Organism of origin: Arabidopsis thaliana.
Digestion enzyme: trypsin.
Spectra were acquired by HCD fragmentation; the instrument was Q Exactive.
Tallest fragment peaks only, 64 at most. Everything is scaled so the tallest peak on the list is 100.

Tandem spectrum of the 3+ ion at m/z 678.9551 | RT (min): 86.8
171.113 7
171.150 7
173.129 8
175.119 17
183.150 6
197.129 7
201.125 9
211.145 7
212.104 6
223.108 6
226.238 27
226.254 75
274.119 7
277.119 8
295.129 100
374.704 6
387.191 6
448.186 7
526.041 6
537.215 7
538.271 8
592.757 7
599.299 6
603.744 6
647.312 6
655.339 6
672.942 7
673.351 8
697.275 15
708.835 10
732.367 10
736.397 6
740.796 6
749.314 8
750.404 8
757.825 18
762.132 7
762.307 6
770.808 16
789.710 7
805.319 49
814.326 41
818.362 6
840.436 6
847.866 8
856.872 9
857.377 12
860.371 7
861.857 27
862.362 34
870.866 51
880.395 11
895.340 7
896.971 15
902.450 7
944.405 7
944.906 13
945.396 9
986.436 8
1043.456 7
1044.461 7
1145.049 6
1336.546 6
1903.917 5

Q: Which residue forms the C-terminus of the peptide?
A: Glutamate [E].

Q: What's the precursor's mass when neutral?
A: That works out to 2033.843 Da: (m/z − 1.00728) × 3.

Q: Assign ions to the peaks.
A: SL-28 internal 173.129, SL internal 201.125, y2-18 277.119, y2 295.129, b3 387.191, b9-17^2 537.215, prec-18^3 672.942, b12^2 697.275, b13-17^2 762.307, b13^2 770.808, b14-18^2 805.319, b14^2 814.326, b15-18^2 861.857, b15-17^2 862.362, b15^2 870.866, b16^2 944.405, b16^2 M+1 944.906, y8 945.396

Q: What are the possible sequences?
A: KEEKEESDDDMGFSLFE
Confidence: 0.99

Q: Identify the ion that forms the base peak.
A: The annotation at m/z 295.129 is y2, which stands for the last 2 residues (FE), charge 1+.

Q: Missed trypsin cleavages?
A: Cleavage was missed after K1 and K4, for a total of 2.

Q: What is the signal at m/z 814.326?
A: Assignment for m/z 814.326: b14^2, i.e. the first 14 residues (KEEKEESDDDMGFS), charge 2+.